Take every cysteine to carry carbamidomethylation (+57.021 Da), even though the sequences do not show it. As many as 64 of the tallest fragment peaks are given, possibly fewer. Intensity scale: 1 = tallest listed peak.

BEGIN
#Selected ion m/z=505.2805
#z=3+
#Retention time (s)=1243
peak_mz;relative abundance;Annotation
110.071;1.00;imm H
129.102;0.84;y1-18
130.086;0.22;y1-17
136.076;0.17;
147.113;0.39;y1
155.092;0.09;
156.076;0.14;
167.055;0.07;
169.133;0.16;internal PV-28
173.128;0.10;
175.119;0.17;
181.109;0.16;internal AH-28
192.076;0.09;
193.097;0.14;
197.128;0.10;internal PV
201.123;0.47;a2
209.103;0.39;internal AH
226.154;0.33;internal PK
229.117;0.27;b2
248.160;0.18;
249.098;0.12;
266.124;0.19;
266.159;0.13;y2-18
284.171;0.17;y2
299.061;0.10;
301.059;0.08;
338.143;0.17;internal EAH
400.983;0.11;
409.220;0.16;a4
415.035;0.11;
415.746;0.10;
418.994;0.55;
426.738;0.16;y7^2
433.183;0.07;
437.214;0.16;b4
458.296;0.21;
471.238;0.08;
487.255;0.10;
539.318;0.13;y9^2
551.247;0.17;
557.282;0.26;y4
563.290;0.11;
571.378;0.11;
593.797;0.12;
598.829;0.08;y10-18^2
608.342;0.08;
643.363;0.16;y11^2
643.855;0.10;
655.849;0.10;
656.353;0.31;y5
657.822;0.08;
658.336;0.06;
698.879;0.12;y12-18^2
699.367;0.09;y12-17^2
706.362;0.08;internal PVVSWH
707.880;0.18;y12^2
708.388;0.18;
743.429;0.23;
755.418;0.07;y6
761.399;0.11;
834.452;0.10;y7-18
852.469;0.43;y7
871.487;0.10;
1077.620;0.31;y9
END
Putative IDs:
#1 VEAHPKPVVSWHK (confidence 0.99)
PTMs: none
Bond coverage: 9 of 12
Taxon: Nasonia vitripennis
Residues whose order the peaks leave open: A3-H4, P5-K6, S10-W11

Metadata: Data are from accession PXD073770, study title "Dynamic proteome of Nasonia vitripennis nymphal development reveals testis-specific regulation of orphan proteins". The origin of the sample is Nasonia vitripennis. The protease used was trypsin. Tandem mass spectra were obtained on Q Exactive HF.